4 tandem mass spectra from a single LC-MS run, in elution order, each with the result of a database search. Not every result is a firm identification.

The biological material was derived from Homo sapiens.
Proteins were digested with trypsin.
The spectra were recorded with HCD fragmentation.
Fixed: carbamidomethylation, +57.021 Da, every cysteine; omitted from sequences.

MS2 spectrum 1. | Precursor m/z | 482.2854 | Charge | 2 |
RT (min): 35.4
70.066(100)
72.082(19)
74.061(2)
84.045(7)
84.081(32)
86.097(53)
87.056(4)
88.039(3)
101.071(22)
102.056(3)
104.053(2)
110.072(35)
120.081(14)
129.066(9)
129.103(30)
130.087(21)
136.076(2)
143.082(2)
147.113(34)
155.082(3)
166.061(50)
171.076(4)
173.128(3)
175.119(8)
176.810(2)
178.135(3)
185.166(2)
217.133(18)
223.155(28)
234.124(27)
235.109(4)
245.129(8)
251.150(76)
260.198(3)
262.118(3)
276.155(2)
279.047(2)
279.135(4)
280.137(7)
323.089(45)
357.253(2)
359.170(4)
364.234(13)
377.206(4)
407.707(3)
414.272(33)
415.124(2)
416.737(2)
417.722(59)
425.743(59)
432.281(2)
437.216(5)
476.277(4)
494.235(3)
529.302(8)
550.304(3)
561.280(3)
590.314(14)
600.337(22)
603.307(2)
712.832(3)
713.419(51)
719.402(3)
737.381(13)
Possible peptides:
* IHIADGPLK	0.99
Share of listed intensity explained: 61%
Precursor neutral mass: 962.556 Da
Residues whose order the peaks leave open: none
Ion assignments: y1 (147.113) | y2 (260.198) | y3 (357.253) | y4 (414.272) | y5 (529.302) | y6 (600.337) | y7 (713.419) | y8 2+ (425.743) | b2 (251.150) | b3 (364.234) | b5 (550.304) | y1-H2O (129.103) | y1-NH3 (130.087) | y8-H2O 2+ (416.737) | a2 (223.155) | int(GP) (155.082) | int(HIAD) (437.216) | immonium P (70.066) | immonium K-NH3 (84.081) | immonium L/I (86.097) | immonium D (88.039) | immonium H (110.072)

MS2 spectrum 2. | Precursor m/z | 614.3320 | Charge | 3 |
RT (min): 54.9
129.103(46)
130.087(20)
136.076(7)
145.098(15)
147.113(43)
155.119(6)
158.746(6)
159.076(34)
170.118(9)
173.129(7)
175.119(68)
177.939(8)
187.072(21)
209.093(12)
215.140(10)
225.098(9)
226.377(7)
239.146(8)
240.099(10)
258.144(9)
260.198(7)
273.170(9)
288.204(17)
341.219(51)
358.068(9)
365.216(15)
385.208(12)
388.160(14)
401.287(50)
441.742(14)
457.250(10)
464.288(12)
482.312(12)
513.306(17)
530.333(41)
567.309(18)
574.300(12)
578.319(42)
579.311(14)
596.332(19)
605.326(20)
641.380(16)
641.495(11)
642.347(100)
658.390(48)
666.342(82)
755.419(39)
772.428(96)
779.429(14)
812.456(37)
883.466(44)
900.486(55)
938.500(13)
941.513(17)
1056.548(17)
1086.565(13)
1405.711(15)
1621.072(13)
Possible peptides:
* KEIAAELGEQNQELIR	0.99
Share of listed intensity explained: 51%
Precursor neutral mass: 1839.974 Da
Residues whose order the peaks leave open: K1-E2, I3-A5
Ion assignments: y1 (175.119) | y2 (288.204) | y3 (401.287) | y4 (530.333) | y5 (658.390) | y6 (772.428) | y7 (900.486) | y9 (1086.565) | b2 (258.144) | b5 (513.306) | b6 (642.347) | b7 (755.419) | b8 (812.456) | y7-NH3 (883.466) | y7-H2O 2+ (441.742) | int(GE-CO) (159.076) | int(GE) (187.072) | int(EIAA) (385.208)

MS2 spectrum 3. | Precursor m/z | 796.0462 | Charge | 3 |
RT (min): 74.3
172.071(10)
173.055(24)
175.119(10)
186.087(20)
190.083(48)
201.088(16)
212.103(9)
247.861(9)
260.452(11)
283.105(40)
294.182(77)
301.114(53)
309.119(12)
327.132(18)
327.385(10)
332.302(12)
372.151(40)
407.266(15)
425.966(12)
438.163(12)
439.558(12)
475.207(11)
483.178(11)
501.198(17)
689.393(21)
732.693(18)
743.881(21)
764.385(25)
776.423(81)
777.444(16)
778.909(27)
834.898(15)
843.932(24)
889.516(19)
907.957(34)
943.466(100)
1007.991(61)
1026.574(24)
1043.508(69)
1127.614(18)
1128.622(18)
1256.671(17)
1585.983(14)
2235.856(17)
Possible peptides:
* N[Deamidated]GQAEAEEATEQTHISPNAIFK	0.95
Share of listed intensity explained: 69%
Precursor neutral mass: 2385.117 Da
Residues whose order the peaks leave open: N1-G2, A9-Q12, P17-A19, F21-K22
Ion assignments: y2 (294.182) | y3 (407.266) | y6 (689.393) | y7 (776.423) | y8 (889.516) | y9 (1026.574) | y10 (1127.614) | y14 2+ (778.909) | y16 2+ (907.957) | y17 2+ (943.466) | y18 2+ (1007.991) | y19 2+ (1043.508) | b2 (173.055) | b3 (301.114) | b4 (372.151) | b5 (501.198) | b3-H2O (283.105) | b5-H2O (483.178) | int(GQ) (186.087) | int(AE) (201.088) | int(PN) (212.103) | y10 iso1 (1128.622)

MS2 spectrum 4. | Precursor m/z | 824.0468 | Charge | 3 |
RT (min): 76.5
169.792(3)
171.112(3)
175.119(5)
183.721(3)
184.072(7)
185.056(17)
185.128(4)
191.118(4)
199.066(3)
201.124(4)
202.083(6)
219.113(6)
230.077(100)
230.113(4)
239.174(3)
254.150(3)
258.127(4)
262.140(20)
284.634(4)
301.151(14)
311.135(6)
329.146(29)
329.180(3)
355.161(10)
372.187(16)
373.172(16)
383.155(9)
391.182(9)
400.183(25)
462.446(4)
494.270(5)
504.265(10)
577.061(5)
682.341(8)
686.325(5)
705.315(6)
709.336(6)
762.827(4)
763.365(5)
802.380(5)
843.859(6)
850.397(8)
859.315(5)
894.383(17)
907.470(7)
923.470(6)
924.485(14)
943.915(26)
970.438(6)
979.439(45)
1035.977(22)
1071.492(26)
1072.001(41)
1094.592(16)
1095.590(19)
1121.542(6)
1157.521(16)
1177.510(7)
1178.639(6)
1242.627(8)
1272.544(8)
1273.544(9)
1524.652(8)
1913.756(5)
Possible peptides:
* NN[Deamidated]VAIAVTYNHDGSYSMQIEDK	0.70
* N[Deamidated]NVAIAVTYNHDGSYSMQIEDK	0.30
Localization is not certain.
Precursor neutral mass: 2469.119 Da
Ion assignments, assuming the first: y2 (262.140) | y3 (391.182) | y4 (504.265) | y6 (763.365) | y7 (850.397) | y10 (1157.521) | y11 (1272.544) | y14 2+ (843.859) | y15 2+ (894.383) | y16 2+ (943.915) | y17 2+ (979.439) | y18 2+ (1035.977) | y19 2+ (1071.492) | b2 (230.077) | b3 (329.146) | b4 (400.183) | y3-H2O (373.172) | y17-H2O 2+ (970.438) | b3-H2O (311.135) | b4-NH3 (383.155) | a2 (202.083) | a3 (301.151) | a4 (372.187) | int(VA) (171.112) | int(AI) (185.128) | int(VT) (201.124) | y19 2+ iso1 (1072.001) | y11 iso1 (1273.544)